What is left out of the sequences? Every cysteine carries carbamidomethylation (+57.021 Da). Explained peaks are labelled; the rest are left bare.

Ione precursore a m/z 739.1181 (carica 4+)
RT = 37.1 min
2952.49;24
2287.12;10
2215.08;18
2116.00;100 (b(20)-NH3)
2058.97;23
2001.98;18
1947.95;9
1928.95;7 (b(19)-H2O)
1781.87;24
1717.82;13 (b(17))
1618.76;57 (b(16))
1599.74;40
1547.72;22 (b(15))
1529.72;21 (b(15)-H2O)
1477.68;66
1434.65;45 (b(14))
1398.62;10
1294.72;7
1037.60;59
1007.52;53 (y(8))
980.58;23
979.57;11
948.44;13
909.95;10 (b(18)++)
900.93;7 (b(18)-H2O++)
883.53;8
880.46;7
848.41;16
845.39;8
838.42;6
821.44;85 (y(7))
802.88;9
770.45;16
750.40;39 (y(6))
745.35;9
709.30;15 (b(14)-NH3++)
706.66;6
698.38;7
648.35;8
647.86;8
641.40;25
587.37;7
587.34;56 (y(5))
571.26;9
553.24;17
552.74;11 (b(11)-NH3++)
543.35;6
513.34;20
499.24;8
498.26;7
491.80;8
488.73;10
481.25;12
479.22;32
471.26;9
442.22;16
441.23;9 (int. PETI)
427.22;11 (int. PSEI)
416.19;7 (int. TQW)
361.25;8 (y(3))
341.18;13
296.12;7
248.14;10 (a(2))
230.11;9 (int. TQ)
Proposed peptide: QFPTGHGSHATPSEIAVTQWAYPETIK
ID confidence: 90%
Mods: none
Calculated monoisotopic mass: 2952.4406 Da
Matched intensity: 47%
Bond coverage: 10 of 26
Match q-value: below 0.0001
Protein's organism: Caulobacter vibrioides
Order not shown by the fragments: Q1-E14, P23-E24, T25-K27

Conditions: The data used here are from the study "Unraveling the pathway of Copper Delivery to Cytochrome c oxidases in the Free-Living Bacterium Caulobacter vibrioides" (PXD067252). The sample was taken from Caulobacter vibrioides NA1000. Protease: trypsin. The mass spectrometer used for acquisition was timsTOF Pro.